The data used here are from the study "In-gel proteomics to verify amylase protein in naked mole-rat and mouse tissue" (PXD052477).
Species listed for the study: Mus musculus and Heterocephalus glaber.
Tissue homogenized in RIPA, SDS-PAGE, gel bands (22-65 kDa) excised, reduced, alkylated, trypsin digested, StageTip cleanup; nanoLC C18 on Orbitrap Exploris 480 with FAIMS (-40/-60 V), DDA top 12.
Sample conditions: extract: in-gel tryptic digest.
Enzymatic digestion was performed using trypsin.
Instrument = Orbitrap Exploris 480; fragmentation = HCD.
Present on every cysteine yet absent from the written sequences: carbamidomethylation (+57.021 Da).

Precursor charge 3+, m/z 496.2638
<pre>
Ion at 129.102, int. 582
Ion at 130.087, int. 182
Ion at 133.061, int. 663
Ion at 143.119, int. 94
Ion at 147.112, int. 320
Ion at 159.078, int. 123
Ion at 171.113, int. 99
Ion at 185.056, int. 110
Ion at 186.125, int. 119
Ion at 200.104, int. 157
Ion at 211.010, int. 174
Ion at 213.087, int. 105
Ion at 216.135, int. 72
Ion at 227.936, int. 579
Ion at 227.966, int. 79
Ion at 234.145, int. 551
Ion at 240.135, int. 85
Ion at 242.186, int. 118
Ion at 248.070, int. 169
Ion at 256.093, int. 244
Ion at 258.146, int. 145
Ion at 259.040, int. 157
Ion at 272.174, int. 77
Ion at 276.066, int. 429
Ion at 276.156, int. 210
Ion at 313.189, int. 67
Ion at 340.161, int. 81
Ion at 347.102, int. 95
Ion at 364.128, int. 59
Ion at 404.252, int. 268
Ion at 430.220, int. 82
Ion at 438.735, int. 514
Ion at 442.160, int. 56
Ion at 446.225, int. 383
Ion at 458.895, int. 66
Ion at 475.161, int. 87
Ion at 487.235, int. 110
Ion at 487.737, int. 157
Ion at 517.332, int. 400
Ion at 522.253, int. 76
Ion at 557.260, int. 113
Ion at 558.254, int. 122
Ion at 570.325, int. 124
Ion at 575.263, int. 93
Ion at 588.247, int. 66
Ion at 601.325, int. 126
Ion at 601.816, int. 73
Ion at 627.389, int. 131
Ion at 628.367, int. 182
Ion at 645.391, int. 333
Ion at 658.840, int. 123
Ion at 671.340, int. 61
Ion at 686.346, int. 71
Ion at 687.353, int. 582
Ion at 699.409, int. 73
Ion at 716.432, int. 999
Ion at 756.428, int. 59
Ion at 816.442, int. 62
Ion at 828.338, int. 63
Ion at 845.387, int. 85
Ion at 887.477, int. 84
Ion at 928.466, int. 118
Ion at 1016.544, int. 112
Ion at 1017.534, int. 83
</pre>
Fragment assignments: y1-H2O = 129.102, y1-NH3 = 130.087, a2 = 143.119, y1 = 147.112, b2 = 171.113, y2-H2O = 216.135, y2 = 234.145, a3 = 258.146, y4 = 446.225, y5-H2O = 557.260, y5 = 575.263, y11 2+ = 601.325, y12 2+ = 658.840, b7 = 671.340, y13 2+ = 687.353, y7 = 816.442, y8 = 887.477, y9 = 1016.544
ID: LGN[+0.9840]GKEAKLEPDSK
How sure: 0.98
Competing matches: n/a
Mods: deamidation on N3; Chemical formula: C63H107N17O24; Monoisotopic mass: 1485.7675 Da; Share of listed intensity explained: 31%; Bonds covered: 10 of 13; From protein: THUMP domain-containing protein 1 (Thumpd1, Q99J36); Residues the ladder does not order: G4-K5, K8-L9, P11-D12